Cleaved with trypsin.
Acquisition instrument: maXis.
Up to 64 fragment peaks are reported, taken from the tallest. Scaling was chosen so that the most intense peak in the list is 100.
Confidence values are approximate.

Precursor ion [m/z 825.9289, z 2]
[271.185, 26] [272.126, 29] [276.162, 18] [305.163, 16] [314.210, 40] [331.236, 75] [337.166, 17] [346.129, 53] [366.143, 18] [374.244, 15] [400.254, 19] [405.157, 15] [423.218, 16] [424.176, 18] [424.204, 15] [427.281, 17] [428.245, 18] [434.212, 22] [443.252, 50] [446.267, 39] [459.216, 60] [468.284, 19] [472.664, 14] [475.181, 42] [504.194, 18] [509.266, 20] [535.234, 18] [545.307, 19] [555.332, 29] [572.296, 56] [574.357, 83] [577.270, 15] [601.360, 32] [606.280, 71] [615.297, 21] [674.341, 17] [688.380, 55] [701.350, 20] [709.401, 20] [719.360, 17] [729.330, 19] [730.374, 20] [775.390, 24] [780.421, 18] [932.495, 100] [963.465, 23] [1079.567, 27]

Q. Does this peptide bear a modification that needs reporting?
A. None.

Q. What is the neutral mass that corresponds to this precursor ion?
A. Evaluating 2 × (m/z − 1.00728) gives 1649.843 Da.

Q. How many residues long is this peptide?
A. It contains 14 residues.

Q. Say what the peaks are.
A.
y3	331.236
y4	446.267
y5	574.357
y8	932.495
y9	1079.567
b3	314.210
b4	443.252
b5	572.296
b6	719.360
y4-H2O	428.245
b6-H2O	701.350
internal SEE	346.129

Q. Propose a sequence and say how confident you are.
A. ILSEEFGWDKDLAK
Assignment confidence: 99%

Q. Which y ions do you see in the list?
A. y3, y4, y5, y8 and y9.

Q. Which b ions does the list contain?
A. b3, b4, b5 and b6.

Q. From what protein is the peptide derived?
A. Uncharacterized protein (LOC123408103, A0A287XP46), residues 619 to 632; the same sequence is also encoded elsewhere (other genes: 5).